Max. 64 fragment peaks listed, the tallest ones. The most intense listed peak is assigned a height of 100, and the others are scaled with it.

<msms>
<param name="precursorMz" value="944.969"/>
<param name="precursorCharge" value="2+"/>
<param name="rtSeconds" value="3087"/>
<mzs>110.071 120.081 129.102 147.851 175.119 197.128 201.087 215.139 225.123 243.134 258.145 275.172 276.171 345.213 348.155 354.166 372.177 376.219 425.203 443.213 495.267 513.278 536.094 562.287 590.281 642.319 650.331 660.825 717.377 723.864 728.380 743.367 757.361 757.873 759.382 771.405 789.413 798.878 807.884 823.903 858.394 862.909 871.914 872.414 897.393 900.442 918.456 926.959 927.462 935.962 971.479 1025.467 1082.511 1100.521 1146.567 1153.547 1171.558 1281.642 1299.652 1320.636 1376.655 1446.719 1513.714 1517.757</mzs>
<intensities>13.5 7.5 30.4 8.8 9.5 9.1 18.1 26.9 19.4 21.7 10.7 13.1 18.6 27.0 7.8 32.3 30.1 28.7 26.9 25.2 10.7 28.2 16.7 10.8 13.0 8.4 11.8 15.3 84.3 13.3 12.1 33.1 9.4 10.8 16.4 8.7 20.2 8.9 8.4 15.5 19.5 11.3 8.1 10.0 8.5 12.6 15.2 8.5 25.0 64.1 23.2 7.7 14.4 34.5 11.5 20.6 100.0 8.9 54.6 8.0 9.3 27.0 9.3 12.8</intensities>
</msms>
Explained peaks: {"275.172": "y2 +QK", "376.219": "y3 +T", "513.278": "y4 +H", "642.319": "y5 +E", "743.367": "y6 +T", "858.394": "y7 +D", "971.479": "y8 +L", "1100.521": "y9 +E", "1171.558": "y10 +A", "1299.652": "y11 +K", "650.331": "y11²⁺", "1446.719": "y12 +F", "723.864": "y12²⁺", "1517.757": "y13 +A", "759.382": "y13²⁺", "823.903": "y14²⁺ +E", "243.134": "b2 +EL", "372.177": "b3 +E", "443.213": "b4 +A", "590.281": "b5 +F", "789.413": "b7 +KA", "918.456": "b8 +E", "1146.567": "b10 +LD", "1376.655": "b12 +TE", "1513.714": "b13 +H", "757.361": "b13²⁺", "807.884": "b14²⁺ +T", "871.914": "b15²⁺ +Q", "129.102": "y1-H2O", "258.145": "y2-NH3", "495.267": "y4-H2O", "1082.511": "y9-H2O", "1153.547": "y10-H2O", "1281.642": "y11-H2O", "225.123": "b2-H2O", "354.166": "b3-H2O", "425.203": "b4-H2O", "771.405": "b7-H2O", "900.442": "b8-H2O", "798.878": "b14-H2O²⁺", "862.909": "b15-H2O²⁺", "215.139": "a2", "562.287": "a5", "935.962": "parent-H2O²⁺", "201.087": "internal-EA", "276.171": "internal-FK", "348.155": "internal-EAF", "110.071": "imm(H)", "120.081": "imm(F)", "872.414": "b15²⁺ 13C"}
Leading candidate: ELEAFKAELDTEHTQK, 0.99
Modified residues: none | Calculated monoisotopic mass: 1887.9214 Da | Share of listed intensity explained: 80% | Organism: Mus musculus

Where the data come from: In terms of species, the sample is from Mus musculus. Sample details: strain: Min6; material: pancreatic beta cell line cells; treatment: anti-Flag pull-down; extract: Flag immunoprecipitation eluate. The sample was digested using trypsin. The instrument in this experiment was Orbitrap Fusion Lumos; ions were fragmented by HCD.